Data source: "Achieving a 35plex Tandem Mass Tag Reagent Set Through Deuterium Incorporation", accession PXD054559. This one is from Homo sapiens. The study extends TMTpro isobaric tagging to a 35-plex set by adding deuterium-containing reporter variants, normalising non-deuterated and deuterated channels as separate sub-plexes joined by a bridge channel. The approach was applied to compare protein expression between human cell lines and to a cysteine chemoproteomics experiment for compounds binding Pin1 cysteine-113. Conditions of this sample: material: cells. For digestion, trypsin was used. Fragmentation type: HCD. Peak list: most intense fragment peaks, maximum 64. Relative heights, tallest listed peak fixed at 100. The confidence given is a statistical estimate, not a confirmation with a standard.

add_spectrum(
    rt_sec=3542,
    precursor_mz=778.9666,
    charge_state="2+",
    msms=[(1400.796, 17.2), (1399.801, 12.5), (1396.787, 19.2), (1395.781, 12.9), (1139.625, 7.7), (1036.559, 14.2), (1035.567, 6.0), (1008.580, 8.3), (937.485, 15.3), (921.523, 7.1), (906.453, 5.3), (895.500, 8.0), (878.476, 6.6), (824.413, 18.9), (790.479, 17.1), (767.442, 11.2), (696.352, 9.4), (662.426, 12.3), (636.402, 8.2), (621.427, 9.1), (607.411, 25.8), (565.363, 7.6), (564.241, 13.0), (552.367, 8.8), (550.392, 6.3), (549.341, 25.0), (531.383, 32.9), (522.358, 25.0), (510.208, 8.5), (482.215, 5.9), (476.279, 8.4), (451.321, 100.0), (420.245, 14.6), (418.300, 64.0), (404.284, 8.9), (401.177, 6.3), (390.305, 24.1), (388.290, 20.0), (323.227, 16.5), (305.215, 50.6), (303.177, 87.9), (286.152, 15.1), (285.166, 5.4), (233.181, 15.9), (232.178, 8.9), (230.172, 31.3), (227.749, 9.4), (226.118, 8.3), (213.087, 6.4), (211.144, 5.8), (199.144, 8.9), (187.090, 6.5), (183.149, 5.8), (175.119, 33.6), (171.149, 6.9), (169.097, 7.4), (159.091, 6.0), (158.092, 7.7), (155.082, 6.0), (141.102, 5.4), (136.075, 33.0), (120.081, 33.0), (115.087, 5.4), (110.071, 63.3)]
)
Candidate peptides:
1) (+304.21)-LMLQMNAK(+304.21) (90%)
Mods: a TMTpro tag on the N-terminus and a TMTpro tag on K8 | Elemental formula: C56[13C]14H123N13[15N]4O17S2 | Calculated monoisotopic mass: 1555.9075 Da | Precursor mass error: +7.1 ppm | Cleavages seen: 7 of 7 | Taxon: Homo sapiens | Residues whose order the peaks leave open: none
Ion assignments: 305.215 (tag ion), 390.305 (a1+), 418.300 (b1+), 451.321 (y1+), 522.358 (y2+), 549.341 (b2+), 636.402 (y3+), 662.426 (b3+), 767.442 (y4+), 790.479 (b4+), 878.476 (y5-NH3+), 895.500 (y5+), 921.523 (b5+), 1008.580 (y6+), 1035.567 (b6+), 1139.625 (y7+)
Probably mixed in: (+304.21)-DFEQLVAK(+304.21), 2+, precursor 779.46. Ions: 621.427 (y3+), 696.352 (b3+), 824.413 (b4+), 1036.559 (b6+)